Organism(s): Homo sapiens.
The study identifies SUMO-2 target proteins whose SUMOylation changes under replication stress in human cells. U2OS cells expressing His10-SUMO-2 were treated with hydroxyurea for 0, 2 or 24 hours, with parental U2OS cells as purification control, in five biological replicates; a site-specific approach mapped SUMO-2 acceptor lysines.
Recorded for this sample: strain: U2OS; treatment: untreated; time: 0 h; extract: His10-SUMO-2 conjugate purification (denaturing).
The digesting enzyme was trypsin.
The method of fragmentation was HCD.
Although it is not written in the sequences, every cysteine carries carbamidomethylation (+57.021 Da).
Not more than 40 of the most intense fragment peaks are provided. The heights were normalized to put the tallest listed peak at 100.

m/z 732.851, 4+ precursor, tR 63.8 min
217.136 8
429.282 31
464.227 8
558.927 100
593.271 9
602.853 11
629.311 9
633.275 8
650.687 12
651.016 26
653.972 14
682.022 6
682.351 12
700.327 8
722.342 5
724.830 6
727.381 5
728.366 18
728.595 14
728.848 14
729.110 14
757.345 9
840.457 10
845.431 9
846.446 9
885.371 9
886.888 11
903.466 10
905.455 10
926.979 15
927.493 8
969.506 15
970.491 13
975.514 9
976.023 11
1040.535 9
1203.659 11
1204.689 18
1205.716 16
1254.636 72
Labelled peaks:
mz,ion
464.227,y4
593.271,y5 +E
885.371,y7 +YE
558.927,y13+++
653.972,y16+++ +AVD
727.381,b6
840.457,b7 +L
969.506,b8 +E
1040.535,b9 +A
1254.636,b11 +VD
682.022,b17+++
886.888,y14-NH3++
728.595,p-NH3++++
682.351,b17+++ M+1
728.848,p-NH3++++ M+1
Proposed sequence: AQERELLEAVDARYQRDYEEMASR [0.90]
Explained intensity: 50%
Bonds covered: 8 of 23
Protein: Protein PML (PML, P29590)
Taxon: Homo sapiens
Precursor neutral mass: 2927.375 Da